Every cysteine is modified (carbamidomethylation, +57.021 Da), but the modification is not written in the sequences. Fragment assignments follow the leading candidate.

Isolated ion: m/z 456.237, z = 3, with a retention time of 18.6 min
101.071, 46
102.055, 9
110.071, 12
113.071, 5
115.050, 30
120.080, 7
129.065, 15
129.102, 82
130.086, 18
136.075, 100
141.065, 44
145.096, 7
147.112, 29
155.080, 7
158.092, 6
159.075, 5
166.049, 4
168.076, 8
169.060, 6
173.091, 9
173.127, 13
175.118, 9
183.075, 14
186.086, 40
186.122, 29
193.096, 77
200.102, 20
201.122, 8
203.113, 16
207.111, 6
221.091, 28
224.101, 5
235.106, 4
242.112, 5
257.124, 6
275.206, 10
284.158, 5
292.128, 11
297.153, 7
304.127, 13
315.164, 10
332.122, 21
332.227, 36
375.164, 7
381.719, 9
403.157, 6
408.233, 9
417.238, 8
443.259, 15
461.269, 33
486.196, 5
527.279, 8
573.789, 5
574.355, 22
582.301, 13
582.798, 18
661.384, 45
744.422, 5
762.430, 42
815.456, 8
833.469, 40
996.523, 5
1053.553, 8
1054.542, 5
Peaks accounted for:
  147.11 y1
  275.21 y2
  332.23 y3
  461.27 y4
  574.36 y5
  661.38 y6
  762.43 y7
  381.72 y7++
  833.47 y8
  417.24 y8++
  996.52 y9
  1053.55 y10
  527.28 y10++
  115.05 b2
  186.09 b3
  129.10 y1-H2O
  130.09 y1-NH3
  443.26 y4-H2O
  744.42 y7-H2O
  815.46 y8-H2O
  408.23 y8-H2O++
  582.30 y11-H2O++
  582.80 y11-NH3++
  168.08 b3-H2O
  158.09 a3
  129.07 internal GA
  145.10 internal AT-CO
  155.08 internal AT-H2O
  173.09 internal AT
  173.13 internal SL-CO
  186.12 internal GK
  193.10 internal GY-CO
  200.10 internal AQ
  201.12 internal SL
  207.11 internal YA-CO
  221.09 internal GY
  235.11 internal YA
  257.12 internal GAQ
  292.13 internal GYA
  297.15 internal EGK-H2O
  315.16 internal EGK
  101.07 Imm-Q
  102.06 Imm-E
  136.08 Imm-Y
ID: GGAQGYATSLEGKK (0.99)
Backbone bonds with an ion: 12 of 13
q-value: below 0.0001
Source protein: 50S ribosomal protein L10 (PTTT1_LOCUS21733, A0A8J9X294)
Species: Phaeodactylum tricornutum
Observed mass: 1365.689 Da

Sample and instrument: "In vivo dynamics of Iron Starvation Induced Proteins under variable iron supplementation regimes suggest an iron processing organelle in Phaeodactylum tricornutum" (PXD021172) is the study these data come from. The sample was sourced from Phaeodactylum tricornutum. The sample: material: cells. Digested with trypsin. Acquisition was done on Q Exactive Plus.